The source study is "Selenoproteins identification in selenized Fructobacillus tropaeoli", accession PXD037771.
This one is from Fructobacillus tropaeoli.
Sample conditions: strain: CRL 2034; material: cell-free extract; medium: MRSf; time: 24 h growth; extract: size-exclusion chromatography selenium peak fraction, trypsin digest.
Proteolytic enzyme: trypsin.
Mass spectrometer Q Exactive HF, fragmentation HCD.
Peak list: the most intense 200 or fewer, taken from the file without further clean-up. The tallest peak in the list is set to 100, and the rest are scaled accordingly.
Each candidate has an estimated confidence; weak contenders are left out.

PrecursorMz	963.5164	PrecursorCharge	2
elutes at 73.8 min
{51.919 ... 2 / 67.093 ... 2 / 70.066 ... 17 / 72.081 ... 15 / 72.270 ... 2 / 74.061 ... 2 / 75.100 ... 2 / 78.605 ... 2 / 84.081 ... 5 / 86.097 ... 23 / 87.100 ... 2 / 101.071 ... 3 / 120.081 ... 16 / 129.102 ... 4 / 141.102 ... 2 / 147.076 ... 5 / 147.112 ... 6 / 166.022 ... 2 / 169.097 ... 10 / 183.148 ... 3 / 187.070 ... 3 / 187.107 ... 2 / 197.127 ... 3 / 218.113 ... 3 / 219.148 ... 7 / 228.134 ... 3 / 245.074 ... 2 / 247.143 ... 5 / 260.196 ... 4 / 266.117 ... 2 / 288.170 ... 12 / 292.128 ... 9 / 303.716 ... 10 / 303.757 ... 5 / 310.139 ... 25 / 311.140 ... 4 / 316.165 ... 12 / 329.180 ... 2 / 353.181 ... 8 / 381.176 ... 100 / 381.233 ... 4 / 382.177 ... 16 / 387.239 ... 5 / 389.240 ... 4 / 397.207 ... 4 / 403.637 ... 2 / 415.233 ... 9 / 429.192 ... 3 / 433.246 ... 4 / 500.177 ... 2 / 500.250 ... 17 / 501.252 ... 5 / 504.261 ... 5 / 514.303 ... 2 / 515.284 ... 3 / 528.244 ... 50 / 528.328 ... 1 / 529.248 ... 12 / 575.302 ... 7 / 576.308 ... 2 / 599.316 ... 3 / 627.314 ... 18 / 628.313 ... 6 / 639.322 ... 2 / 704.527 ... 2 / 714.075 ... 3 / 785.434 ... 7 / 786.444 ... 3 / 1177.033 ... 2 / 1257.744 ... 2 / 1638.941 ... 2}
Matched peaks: 147.11 (y1 +K); 260.20 (y2 +L); 389.24 (y3 +E); 504.26 (y4 +D); 575.30 (y5 +A); 785.43 (y7 +PI); 310.14 (b3 +(pyro)-QTP); 381.18 (b4 +A); 528.24 (b5 +F); 627.31 (b6 +V); 129.10 (y1-H2O); 292.13 (b3-H2O); 353.18 (a4); 500.25 (a5); 599.32 (a6); 141.10 (int(PA-CO)); 169.10 (int(PA)); 187.07 (int(AD)); 187.11 (int(VS)); 219.15 (int(FV-CO)); 228.13 (int(NL)); 245.07 (int(DE)); 247.14 (int(FV)); 316.17 (int(PAF)); 329.18 (int(TNL)); 397.21 (int(PIAD)); 415.23 (int(PAFV)); 433.25 (int(FVVS)); 514.30 (int(PAFVV)); 70.07 (Imm-P); 72.08 (Imm-V); 74.06 (Imm-T); 84.08 (Imm-K-NH3); 86.10 (Imm-L/I); 101.07 (Imm-Q); 120.08 (Imm-F); 87.10 (Imm-L/I iso1); 311.14 (b3 iso1); 382.18 (b4 iso1); 501.25 (a5 iso1); 529.25 (b5 iso1); 576.31 (y5 iso1); 628.31 (b6 iso1); 786.44 (y7 iso1)
First choice: (pyro)-QTPAFVVSTNLPIADELK - 99%
Chemical formula: C88H140N20O28; Calculated mass: 1925.0146 Da; Precursor mass error: +1.9 ppm; Intensity explained: 84%; Backbone bonds with an ion: 10 of 17; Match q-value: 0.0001; Source protein: HPr kinase/phosphorylase (hprK, A0A3F3H8E9); Residues the ladder does not order: Q1-P3, V7-L11, P12-I13